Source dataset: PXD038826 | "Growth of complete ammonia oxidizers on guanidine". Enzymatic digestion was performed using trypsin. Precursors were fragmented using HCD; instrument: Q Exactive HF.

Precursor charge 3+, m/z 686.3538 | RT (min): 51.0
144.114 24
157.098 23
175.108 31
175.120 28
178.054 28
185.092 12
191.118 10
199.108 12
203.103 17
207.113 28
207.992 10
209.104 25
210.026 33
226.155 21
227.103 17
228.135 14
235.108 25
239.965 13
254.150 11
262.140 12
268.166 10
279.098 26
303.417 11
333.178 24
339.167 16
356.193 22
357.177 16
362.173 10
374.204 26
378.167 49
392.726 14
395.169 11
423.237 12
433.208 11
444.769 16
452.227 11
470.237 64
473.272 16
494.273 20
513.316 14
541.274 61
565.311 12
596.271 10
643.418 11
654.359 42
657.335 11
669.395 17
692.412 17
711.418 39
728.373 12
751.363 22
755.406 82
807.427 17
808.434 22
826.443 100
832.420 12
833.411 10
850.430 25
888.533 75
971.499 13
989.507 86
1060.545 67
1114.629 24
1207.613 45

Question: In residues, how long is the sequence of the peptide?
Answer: It has 18 residues.

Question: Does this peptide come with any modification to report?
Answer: Yes. Present: carbamylation on K3.

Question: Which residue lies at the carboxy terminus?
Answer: It is lysine (K).

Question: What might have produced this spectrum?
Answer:
1. TTK(+43.01)VYDVFAYATLAHADK (prob. 0.85)

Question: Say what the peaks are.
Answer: y_8 826.44, y_9 989.51, y_7 755.41, y_10 1060.55, y_4 470.24, y_5 541.27, int. VYD 378.17, y_11 1207.61, y_6 654.36, a_2 175.11, int. AY-CO 207.11, int. YD 279.10, b_3 374.20, int. AH 209.10, b_7 850.43, int. AY 235.11, y_3 333.18, b_6 751.36, b_3-H2O 356.19, y_8-H2O 808.43, b_2 203.10, b_4 473.27, b_3-NH3 357.18, b_4-H2O^2+ 228.14, y_9-H2O 971.50, b_7-H2O 832.42, y_2 262.14, int. TLAH 423.24, b_2-H2O 185.09, y_4-H2O 452.23, int. DVFA 433.21, int. AHAD 395.17, int. DVF 362.17, b_7-NH3 833.41

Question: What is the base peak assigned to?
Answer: Ion y_8 is the peak at m/z 826.443: the last 8 residues (ATLAHADK), charge 1+.